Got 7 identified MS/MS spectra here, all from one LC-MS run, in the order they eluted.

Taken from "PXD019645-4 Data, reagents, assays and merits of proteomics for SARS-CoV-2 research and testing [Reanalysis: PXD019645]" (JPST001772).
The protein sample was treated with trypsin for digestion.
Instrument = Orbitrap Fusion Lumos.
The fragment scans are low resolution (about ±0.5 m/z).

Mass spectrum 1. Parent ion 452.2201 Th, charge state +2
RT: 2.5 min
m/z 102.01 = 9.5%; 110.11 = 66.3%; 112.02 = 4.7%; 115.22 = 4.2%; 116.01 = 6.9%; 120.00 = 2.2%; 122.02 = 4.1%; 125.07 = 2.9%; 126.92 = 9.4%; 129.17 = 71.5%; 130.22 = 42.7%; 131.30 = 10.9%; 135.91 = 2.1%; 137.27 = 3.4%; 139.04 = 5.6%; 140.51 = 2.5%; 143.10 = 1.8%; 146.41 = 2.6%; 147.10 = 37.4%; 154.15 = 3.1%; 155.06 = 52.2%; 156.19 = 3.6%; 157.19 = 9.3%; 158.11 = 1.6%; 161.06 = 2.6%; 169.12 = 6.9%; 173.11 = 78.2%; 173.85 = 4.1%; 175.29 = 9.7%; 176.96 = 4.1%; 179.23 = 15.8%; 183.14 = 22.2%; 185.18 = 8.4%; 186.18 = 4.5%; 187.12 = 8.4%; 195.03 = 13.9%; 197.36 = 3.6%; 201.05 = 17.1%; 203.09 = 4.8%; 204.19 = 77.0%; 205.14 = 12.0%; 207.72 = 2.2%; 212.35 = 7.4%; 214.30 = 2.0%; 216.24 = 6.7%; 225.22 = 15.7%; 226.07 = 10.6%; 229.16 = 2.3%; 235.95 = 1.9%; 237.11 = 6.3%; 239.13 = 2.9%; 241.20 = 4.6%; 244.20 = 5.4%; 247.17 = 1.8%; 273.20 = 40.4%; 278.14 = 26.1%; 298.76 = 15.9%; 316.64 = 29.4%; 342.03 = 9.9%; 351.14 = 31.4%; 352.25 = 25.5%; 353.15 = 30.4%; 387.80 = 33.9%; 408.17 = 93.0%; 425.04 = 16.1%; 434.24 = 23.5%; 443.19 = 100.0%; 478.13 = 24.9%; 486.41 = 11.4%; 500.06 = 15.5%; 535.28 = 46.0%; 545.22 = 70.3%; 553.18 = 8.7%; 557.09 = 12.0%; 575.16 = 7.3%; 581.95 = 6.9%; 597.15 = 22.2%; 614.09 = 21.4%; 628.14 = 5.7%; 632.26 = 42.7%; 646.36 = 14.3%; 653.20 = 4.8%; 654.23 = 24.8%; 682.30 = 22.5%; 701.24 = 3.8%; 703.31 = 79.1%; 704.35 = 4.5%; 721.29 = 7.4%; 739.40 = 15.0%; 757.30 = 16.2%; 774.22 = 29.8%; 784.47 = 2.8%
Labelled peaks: 147.10 [y1]; 204.19 [y2]; 351.14 [y3]; 408.17 [y4]; 545.22 [y5]; 273.20 [y5++]; 632.26 [y6]; 316.64 [y6++]; 703.31 [y7]; 774.22 [y8]; 387.80 [y8++]; 201.05 [b2]; 553.18 [b6]; 757.30 [b8]; 478.13 [b5-H2O]; 682.30 [b7-H2O]; 102.01 [a1]; 173.11 [a2]; 443.19 [precursor-H2O++]; 110.11 [immonium H]; 120.00 [immonium F]; 704.35 [y7 isotope]
First choice: EAASHGFGK
Reliability: confident
Modified residues: none | Backbone bonds with an ion: 8 of 8 | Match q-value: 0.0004

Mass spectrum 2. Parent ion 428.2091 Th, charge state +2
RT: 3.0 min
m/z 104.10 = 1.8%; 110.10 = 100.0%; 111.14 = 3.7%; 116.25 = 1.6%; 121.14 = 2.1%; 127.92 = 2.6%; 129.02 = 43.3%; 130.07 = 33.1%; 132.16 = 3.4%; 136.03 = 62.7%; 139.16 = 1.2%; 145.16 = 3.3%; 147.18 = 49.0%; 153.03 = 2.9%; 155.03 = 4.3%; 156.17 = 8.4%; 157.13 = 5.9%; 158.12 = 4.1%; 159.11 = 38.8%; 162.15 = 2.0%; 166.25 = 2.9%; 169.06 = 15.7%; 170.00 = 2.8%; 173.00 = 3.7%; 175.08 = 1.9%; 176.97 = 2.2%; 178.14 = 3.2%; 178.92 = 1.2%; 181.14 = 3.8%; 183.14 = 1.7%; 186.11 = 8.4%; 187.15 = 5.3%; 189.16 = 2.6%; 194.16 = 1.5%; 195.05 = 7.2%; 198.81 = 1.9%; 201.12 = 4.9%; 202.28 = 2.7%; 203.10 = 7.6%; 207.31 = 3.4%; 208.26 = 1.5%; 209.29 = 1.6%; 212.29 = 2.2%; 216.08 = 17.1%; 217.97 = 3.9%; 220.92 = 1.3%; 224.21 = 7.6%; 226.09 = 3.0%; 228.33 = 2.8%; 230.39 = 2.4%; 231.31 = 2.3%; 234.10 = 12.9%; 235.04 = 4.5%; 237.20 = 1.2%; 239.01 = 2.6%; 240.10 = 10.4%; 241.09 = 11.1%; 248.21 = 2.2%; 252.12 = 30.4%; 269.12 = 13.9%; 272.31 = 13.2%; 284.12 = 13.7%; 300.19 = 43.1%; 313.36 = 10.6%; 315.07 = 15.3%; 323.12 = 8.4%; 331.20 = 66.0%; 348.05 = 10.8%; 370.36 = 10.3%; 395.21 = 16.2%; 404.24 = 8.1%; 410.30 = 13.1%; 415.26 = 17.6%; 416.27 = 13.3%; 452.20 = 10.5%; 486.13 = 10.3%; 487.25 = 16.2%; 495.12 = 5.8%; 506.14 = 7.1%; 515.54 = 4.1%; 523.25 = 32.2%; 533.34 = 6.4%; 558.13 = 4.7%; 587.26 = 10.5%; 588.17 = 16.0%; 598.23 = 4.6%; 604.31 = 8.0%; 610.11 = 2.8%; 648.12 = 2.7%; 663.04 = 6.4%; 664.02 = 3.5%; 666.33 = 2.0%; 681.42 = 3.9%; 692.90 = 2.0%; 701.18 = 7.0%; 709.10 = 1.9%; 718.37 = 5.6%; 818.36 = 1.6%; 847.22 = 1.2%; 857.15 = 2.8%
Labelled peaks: 147.18 [y1]; 404.24 [y3]; 533.34 [y4]; 604.31 [y5]; 718.37 [y6]; 252.12 [b2]; 323.12 [b3]; 452.20 [b4]; 523.25 [b5]; 129.02 [y1-H2O]; 315.07 [y2-H2O]; 587.26 [y5-NH3]; 234.10 [b2-H2O]; 506.14 [b5-NH3]; 224.21 [a2]; 159.11 [immonium W]
First choice: HNAEAWK
Reliability: confident
Modified residues: none | Backbone bonds with an ion: 6 of 6 | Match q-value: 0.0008

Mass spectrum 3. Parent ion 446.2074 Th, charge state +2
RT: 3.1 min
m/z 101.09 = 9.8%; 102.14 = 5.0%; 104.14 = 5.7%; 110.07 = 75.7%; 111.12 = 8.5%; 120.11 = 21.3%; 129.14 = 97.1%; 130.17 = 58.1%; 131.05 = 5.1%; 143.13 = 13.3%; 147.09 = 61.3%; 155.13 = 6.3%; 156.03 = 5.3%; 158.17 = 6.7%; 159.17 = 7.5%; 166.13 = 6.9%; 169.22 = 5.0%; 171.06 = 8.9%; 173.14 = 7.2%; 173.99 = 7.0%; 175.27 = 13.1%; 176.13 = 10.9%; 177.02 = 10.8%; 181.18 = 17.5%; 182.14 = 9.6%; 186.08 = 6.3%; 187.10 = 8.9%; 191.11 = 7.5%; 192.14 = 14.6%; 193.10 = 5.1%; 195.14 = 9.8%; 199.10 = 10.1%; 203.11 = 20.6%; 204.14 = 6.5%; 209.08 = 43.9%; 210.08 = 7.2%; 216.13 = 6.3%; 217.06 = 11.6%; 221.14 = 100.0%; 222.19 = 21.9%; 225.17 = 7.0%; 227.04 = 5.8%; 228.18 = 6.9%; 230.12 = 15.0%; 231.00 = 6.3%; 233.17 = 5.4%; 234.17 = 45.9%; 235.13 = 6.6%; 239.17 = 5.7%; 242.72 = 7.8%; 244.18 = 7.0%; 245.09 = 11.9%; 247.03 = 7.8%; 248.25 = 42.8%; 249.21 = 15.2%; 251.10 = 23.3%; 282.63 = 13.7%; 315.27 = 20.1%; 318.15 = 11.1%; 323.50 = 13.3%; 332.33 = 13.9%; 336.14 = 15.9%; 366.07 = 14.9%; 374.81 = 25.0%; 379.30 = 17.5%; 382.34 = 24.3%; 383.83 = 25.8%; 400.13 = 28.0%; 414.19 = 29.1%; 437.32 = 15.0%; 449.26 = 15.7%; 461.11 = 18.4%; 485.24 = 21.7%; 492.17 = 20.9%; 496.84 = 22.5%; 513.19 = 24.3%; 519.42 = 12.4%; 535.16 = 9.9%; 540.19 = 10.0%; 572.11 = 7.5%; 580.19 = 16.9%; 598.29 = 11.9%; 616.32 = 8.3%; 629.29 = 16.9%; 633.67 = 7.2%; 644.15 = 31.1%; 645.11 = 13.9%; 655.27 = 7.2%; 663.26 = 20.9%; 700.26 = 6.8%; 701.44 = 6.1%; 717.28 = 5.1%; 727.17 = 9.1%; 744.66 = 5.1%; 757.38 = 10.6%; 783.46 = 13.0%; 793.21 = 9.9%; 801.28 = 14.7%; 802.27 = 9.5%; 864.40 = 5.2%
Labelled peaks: 147.09 [y1]; 248.25 [y2]; 379.30 [y3]; 492.17 [y4]; 629.29 [y5]; 315.27 [y5++]; 400.13 [b3]; 513.19 [b4]; 644.15 [b5]; 129.14 [y1-H2O]; 230.12 [y2-H2O]; 245.09 [b2-H2O]; 120.11 [a1]; 717.28 [a6]; 437.32 [precursor-H2O++]; 104.14 [immonium M]; 110.07 [immonium H]; 645.11 [b5 isotope]
First choice: M(+15.99)DHLMTK
Reliability: confident
Modified residues: oxidation on M1 | Backbone bonds with an ion: 5 of 6 | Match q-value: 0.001

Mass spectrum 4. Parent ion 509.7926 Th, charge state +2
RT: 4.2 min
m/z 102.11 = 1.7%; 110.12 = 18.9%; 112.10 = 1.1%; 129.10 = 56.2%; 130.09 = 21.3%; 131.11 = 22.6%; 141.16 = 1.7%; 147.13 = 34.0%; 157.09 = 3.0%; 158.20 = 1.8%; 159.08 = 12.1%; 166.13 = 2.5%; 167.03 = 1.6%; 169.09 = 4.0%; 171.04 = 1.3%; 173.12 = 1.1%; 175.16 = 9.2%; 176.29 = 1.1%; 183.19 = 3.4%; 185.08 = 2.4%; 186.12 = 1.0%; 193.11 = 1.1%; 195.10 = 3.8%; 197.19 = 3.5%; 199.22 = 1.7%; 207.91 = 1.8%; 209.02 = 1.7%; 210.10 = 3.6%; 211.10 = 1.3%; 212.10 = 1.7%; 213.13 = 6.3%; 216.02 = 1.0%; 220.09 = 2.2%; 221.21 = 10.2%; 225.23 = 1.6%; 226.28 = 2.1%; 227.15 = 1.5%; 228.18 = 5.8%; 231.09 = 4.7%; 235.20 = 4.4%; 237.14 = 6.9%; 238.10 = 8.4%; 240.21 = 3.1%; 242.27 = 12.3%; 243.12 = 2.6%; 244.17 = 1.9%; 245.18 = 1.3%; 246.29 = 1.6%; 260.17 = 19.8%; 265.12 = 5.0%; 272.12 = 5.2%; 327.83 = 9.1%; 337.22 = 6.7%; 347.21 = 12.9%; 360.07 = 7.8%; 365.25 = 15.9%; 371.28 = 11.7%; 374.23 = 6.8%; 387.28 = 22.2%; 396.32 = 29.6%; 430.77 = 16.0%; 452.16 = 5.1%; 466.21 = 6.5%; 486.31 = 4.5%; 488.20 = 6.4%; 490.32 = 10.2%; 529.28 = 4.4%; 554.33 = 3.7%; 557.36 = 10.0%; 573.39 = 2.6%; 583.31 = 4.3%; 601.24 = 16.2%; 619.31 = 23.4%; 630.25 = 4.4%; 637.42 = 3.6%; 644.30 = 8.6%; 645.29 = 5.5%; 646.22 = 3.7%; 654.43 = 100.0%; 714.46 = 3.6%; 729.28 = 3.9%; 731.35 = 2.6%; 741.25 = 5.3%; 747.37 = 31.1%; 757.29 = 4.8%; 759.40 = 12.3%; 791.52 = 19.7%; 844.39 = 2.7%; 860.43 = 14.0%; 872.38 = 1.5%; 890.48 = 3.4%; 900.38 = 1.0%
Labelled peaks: 147.13 [y1]; 260.17 [y2]; 490.32 [y4]; 619.31 [y5]; 747.37 [y6]; 374.23 [y6++]; 860.43 [y7]; 430.77 [y7++]; 159.08 [b2]; 272.12 [b3]; 529.28 [b5]; 630.25 [b6]; 759.40 [b7]; 129.10 [y1-H2O]; 242.27 [y2-H2O]; 601.24 [y5-H2O]; 365.25 [y6-H2O++]; 131.11 [a2]; 731.35 [a7]; 371.28 [y3-H2O or b7-H2O++]
First choice: SALKETEIK
Reliability: confident
Modified residues: none | Backbone bonds with an ion: 7 of 8 | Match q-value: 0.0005

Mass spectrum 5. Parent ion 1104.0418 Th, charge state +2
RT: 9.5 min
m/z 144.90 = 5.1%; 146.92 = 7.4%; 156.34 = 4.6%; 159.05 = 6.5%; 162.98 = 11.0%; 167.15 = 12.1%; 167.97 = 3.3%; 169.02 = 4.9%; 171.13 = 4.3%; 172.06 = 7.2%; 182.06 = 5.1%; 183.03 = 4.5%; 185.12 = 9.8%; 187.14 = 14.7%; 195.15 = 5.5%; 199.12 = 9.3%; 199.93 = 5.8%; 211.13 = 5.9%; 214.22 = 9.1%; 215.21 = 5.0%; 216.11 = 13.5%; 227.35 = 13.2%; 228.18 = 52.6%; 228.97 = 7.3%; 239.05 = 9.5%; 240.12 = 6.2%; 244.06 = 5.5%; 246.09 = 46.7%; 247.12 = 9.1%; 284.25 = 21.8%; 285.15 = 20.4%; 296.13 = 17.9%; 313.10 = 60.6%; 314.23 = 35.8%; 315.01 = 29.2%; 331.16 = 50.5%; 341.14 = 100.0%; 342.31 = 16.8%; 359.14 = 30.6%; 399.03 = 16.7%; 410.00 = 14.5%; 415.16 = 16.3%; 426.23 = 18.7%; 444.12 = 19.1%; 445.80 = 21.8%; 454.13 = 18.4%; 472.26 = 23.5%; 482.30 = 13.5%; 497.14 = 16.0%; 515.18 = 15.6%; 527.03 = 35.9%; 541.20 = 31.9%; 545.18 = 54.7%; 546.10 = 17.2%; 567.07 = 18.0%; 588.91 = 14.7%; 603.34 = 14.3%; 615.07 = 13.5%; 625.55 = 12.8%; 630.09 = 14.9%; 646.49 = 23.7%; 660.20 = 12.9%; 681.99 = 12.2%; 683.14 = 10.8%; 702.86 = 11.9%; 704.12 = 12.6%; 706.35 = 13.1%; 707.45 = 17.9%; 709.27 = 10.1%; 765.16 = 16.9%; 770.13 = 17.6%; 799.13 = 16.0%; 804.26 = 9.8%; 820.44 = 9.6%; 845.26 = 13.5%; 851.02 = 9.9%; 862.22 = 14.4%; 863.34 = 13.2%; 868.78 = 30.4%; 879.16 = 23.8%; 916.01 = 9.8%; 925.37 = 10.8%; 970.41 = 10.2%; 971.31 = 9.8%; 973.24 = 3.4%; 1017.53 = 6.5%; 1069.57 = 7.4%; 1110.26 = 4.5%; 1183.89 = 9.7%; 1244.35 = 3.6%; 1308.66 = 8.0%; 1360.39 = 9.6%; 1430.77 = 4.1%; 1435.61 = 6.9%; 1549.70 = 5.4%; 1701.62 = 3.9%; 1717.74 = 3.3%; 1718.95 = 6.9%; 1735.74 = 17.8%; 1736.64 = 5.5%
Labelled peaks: 146.92 [y1]; 545.18 [y4]; 765.16 [y6]; 1308.66 [y12]; 1735.74 [y17]; 868.78 [y17++]; 925.37 [y18++]; 159.05 [b2]; 246.09 [b3]; 359.14 [b4]; 472.26 [b5]; 862.22 [y7-NH3]; 1435.61 [y14-NH3]; 1717.74 [y17-H2O]; 916.01 [y18-H2O++]; 228.18 [b3-H2O]; 341.14 [b4-H2O]; 454.13 [b5-H2O]; 331.16 [a4]; 541.20 [a6]; 546.10 [y4 isotope]; 1736.64 [y17 isotope]
First choice: TGSILPSVGSSVGSVNGYHTC(+57.02)K
Reliability: fairly confident
Modified residues: carbamidomethylation on C21 | Backbone bonds with an ion: 8 of 21 | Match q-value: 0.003

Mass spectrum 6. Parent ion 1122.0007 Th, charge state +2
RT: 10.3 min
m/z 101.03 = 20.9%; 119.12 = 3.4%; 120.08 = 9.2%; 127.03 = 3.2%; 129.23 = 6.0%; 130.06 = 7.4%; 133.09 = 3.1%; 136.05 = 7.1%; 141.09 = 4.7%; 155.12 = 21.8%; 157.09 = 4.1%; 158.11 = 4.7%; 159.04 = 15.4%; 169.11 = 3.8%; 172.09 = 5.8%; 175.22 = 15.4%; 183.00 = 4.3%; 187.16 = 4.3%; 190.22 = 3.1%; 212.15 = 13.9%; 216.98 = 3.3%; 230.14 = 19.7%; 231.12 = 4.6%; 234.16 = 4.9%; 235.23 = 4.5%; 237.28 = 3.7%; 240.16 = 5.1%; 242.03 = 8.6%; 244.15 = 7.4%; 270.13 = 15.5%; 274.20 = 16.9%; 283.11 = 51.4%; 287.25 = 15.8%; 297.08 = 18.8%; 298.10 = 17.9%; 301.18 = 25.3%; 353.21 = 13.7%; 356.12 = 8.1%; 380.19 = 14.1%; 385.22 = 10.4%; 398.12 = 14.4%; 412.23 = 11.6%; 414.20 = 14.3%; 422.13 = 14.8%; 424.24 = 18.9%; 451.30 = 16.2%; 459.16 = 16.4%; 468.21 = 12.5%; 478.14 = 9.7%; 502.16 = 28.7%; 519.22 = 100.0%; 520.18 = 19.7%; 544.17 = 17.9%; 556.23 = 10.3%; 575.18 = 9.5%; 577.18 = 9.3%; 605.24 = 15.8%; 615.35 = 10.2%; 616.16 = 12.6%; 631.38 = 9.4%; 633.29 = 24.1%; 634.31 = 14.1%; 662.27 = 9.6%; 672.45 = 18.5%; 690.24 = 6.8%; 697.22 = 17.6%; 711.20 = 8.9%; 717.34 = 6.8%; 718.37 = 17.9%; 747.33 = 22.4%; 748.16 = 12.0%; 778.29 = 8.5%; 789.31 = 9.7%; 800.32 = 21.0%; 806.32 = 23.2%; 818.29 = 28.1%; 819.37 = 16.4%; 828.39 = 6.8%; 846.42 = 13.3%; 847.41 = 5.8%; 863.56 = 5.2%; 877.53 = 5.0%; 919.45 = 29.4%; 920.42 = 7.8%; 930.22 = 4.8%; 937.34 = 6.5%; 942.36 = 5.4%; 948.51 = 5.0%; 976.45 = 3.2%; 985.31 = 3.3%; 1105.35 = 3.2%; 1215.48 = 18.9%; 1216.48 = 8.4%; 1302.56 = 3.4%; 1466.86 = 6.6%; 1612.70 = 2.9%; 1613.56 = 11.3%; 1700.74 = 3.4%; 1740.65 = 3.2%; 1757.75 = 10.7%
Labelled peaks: 175.22 [y1]; 422.13 [y3]; 519.22 [y4]; 633.29 [y5]; 747.33 [y6]; 818.29 [y7]; 919.45 [y8]; 1215.48 [y11]; 1302.56 [y12]; 1612.70 [y14]; 301.18 [b3]; 544.17 [b5]; 631.38 [b6]; 778.29 [b7]; 157.09 [y1-H2O]; 158.11 [y1-NH3]; 244.15 [y2-H2O]; 502.16 [y4-NH3]; 615.35 [y5-H2O]; 616.16 [y5-NH3]; 800.32 [y7-H2O]; 155.12 [b2-H2O]; 283.11 [b3-H2O]; 459.16 [a4]; 120.08 [immonium F]; 136.05 [immonium Y]; 159.04 [immonium W]; 520.18 [y4 isotope]; 748.16 [y6 isotope]; 819.37 [y7 isotope]; 920.42 [y8 isotope]; 1216.48 [y11 isotope]
First choice: ATQWGSFYSPAQTANNPC(+57.02)SR
Reliability: confident
Modified residues: carbamidomethylation on C18 | Backbone bonds with an ion: 13 of 19 | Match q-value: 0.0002

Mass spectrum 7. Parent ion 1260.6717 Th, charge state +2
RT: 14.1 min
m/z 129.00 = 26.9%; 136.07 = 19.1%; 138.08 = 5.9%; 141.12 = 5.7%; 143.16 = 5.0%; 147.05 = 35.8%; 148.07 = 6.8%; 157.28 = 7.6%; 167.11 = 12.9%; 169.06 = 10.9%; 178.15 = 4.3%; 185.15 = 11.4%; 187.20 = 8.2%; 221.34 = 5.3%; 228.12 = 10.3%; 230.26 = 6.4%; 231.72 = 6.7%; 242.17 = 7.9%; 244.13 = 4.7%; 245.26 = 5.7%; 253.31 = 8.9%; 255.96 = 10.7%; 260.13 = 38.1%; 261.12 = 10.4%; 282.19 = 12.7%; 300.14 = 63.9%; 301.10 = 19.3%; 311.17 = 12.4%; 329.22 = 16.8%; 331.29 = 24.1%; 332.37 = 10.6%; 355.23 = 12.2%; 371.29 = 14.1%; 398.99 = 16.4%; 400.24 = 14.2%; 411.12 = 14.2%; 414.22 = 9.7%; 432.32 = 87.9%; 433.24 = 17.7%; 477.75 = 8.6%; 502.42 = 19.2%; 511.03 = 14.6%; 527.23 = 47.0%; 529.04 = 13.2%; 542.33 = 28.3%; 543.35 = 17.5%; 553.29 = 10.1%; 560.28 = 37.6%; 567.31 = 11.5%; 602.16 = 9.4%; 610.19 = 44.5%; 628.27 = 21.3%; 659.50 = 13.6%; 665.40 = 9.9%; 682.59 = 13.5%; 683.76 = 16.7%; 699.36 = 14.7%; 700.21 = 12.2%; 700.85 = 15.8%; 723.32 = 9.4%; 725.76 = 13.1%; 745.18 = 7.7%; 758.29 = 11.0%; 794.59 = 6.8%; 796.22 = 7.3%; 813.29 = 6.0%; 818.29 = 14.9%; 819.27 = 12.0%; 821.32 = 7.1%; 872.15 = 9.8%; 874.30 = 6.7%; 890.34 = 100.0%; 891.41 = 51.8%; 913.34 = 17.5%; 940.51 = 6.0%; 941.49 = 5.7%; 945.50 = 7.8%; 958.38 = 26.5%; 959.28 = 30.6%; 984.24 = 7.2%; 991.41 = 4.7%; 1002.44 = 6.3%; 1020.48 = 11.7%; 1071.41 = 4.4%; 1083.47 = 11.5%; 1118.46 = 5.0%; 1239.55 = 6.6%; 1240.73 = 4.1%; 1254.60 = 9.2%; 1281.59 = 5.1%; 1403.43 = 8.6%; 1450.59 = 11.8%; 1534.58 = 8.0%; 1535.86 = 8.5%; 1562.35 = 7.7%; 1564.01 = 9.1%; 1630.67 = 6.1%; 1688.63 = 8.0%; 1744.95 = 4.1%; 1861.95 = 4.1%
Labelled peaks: 147.05 [y1]; 260.13 [y2]; 331.29 [y3]; 432.32 [y4]; 560.28 [y5]; 659.50 [y6]; 958.38 [y9]; 1071.41 [y10]; 1239.55 [y12]; 1630.67 [y15]; 628.27 [b6]; 890.34 [b8]; 1118.46 [b10]; 1281.59 [b11]; 1861.95 [b17]; 414.22 [y4-H2O]; 542.33 [y5-H2O]; 940.51 [y9-H2O]; 610.19 [b6-H2O]; 758.29 [b7-NH3]; 1002.44 [b9-NH3]; 355.23 [a3]; 991.41 [a9]; 129.00 [a1 or y1-H2O]; 136.07 [immonium Y]; 433.24 [y4 isotope]; 891.41 [b8 isotope]; 1240.73 [y12 isotope]
First choice: RLLSSAFDEVYPALPSDVQTAIK
Reliability: confident
Modified residues: none | Backbone bonds with an ion: 12 of 22 | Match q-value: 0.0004